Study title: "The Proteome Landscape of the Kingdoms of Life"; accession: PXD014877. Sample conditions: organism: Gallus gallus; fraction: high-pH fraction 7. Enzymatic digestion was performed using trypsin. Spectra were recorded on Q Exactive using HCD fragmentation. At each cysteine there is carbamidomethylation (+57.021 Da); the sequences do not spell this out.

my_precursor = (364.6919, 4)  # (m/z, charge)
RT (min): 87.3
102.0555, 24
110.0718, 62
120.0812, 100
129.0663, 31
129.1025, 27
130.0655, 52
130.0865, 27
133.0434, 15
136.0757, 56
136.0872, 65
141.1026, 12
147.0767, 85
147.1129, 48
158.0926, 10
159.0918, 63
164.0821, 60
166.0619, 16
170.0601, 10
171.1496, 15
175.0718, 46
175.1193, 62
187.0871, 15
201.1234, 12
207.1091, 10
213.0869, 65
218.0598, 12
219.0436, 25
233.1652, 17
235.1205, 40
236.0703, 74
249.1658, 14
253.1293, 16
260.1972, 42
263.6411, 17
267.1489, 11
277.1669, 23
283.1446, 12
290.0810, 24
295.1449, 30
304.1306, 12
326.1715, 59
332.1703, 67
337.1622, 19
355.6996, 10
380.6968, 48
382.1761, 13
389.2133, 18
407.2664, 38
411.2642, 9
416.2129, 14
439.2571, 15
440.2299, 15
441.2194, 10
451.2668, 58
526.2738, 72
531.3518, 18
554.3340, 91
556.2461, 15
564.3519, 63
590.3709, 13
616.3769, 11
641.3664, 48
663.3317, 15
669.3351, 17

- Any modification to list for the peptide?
  No modification to report.

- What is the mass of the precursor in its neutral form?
  1454.738 Da, where the mass equals 4 times (m/z − 1.00728).

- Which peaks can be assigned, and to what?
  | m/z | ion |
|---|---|
| 110.0718 | imm H |
| 158.0926 | y1-NH3 |
| 159.0918 | imm W |
| 175.1193 | y1 |
| 213.0869 | b2 |
| 263.6411 | y4^2 |
| 326.1715 | b3 |
| 332.1703 | y5^2 |
| 380.6968 | y6^2 |
| 389.2133 | y3 |
| 411.2642 | a4 |
| 416.2129 | y7^2 |
| 439.2571 | b4 |
| 526.2738 | y4 |
| 663.3317 | y5 |

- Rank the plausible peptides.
  PDILWAPHHVDR - 99%

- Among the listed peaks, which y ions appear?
  y1, y3, y4, y5, y6 and y7.